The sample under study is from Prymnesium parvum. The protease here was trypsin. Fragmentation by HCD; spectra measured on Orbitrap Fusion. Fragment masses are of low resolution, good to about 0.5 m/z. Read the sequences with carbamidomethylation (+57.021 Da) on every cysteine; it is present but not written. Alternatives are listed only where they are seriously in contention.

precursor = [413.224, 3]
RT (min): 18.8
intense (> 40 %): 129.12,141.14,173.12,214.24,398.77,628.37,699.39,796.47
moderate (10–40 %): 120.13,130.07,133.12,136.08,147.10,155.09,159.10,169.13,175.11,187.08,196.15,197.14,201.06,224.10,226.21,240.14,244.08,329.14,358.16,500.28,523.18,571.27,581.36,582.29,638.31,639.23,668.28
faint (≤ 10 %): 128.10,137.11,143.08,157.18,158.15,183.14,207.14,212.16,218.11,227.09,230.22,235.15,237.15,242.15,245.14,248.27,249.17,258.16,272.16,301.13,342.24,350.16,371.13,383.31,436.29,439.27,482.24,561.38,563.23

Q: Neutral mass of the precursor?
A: M = (m/z − 1.00728) × 3 = 1236.650 Da.

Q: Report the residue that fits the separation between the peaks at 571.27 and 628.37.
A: Gap 57.10: glycine (G), residue mass 57.02.

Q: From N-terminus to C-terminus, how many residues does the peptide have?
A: 13 residues long.

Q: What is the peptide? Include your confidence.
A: AEQIPAGGRPGGK
Certainty: secure, 99%
Runners-up: none

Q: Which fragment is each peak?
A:
  129.12 y(1)-H2O
  147.10 y(1)
  173.12 a(2)
  183.14 b(2)-H2O
  187.08 y(2)-NH3
  201.06 b(2)
  244.08 y(3)-NH3
  301.13 a(3)
  329.14 b(3)
  350.16 y(8)^2
  358.16 y(4)
  398.77 y(9)^2
  571.27 y(6)
  628.37 y(7)
  699.39 y(8)
  796.47 y(9)

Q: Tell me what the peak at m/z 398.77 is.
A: The m/z 398.77 peak is y(9)^2, meaning the last 9 residues (PAGGRPGGK), charge 2+.

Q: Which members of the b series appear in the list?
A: b2 and b3.